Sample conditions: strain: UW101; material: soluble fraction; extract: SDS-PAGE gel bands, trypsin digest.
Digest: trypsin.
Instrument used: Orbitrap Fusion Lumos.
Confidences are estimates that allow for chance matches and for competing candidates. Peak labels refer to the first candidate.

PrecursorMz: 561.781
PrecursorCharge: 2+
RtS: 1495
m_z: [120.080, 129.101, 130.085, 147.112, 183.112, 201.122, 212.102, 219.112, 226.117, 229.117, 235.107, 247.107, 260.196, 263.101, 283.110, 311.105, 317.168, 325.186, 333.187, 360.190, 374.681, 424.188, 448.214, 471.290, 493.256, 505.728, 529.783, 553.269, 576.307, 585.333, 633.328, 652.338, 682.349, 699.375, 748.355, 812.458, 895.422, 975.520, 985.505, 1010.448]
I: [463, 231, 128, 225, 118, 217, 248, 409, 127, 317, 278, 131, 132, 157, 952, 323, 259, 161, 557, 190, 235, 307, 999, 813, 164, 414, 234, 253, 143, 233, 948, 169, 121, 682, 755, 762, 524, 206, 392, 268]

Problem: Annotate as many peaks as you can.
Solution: 129.101 [y1-H2O+] | 130.085 [y1-NH3+] | 147.112 [y1+] | 247.107 [b2-CH4SO+] | 260.196 [y2+] | 283.110 [a2+] | 311.105 [b2+] | 325.186 [int PNI] | 360.190 [b3-CH4SO+] | 424.188 [b3+] | 471.290 [y4+] | 529.783 [prec-CH4SO++] | 553.269 [prec-NH3++] | 585.333 [y5+] | 682.349 [y6-NH3+] | 699.375 [y6+] | 812.458 [y7+] | 975.520 [y8+]

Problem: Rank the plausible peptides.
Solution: M[+15.9949]YLNNPNIK
How sure: high

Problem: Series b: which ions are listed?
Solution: b2 and b3.

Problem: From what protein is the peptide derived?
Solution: DUF2971 domain-containing protein (Fjoh_0116, A5FNR9), residues 1 to 9.

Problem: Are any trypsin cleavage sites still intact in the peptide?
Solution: None were missed.

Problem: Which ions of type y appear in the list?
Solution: y1, y2, y4, y5, y6, y7 and y8.